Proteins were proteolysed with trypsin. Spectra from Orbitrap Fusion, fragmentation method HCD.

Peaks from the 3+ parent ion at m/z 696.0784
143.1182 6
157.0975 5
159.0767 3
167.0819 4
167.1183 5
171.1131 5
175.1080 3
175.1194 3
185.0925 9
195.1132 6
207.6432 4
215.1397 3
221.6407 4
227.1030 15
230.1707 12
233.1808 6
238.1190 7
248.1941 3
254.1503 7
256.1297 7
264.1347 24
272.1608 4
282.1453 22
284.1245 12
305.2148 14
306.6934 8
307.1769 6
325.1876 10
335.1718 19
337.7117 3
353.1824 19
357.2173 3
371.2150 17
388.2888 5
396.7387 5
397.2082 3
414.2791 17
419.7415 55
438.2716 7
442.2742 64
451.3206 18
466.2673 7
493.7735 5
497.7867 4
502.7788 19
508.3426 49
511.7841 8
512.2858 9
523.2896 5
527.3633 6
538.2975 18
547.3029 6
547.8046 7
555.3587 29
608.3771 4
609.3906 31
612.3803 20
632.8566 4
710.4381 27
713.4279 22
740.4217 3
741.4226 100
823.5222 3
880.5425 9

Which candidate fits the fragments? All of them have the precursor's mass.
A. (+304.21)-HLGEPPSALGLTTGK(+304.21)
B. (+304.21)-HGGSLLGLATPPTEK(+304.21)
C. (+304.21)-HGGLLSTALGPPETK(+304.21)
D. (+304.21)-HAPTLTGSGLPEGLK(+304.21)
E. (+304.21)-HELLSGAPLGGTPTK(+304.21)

(A)
Matches (b and y ions) = 16 for A, 3 for B, 3 for C, 3 for D and 3 for E.

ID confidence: very strong
Labelled peaks: {"741.4226": "b4", "442.2742": "b1", "419.7415": "b5²⁺", "508.3426": "y2", "609.3906": "y3", "555.3587": "b2", "710.4381": "y4", "264.1347": "internal-PPS-H2O", "713.4279": "a4", "282.1453": "internal-PPS", "612.3803": "b3", "353.1824": "internal-PPSA", "502.7788": "b7-H2O²⁺", "451.3206": "y1", "538.2975": "b8-H2O²⁺", "371.2150": "b4²⁺", "414.2791": "a1", "227.1030": "internal-EP", "305.2148": "whole tag", "284.1245": "internal-GEP", "880.5425": "y6", "185.0925": "internal-PS", "512.2858": "b7²⁺+i", "306.6934": "b3²⁺", "511.7841": "b7²⁺", "254.1503": "internal-SAL-H2O", "238.1190": "internal-PSA-H2O", "466.2673": "internal-PPSAL", "547.8046": "b8²⁺+i", "256.1297": "internal-PSA", "195.1132": "internal-PP", "547.3029": "b8²⁺", "143.1182": "internal-LG-CO", "527.3633": "a2", "157.0975": "internal-PS-CO", "523.2896": "internal-PPSALG", "171.1131": "internal-LG", "167.1183": "internal-PP-CO", "167.0819": "internal-PS-H2O", "272.1608": "internal-SAL", "221.6407": "b1²⁺", "823.5222": "y5", "215.1397": "internal-LT", "159.0767": "internal-SA", "397.2082": "internal-LGEP"}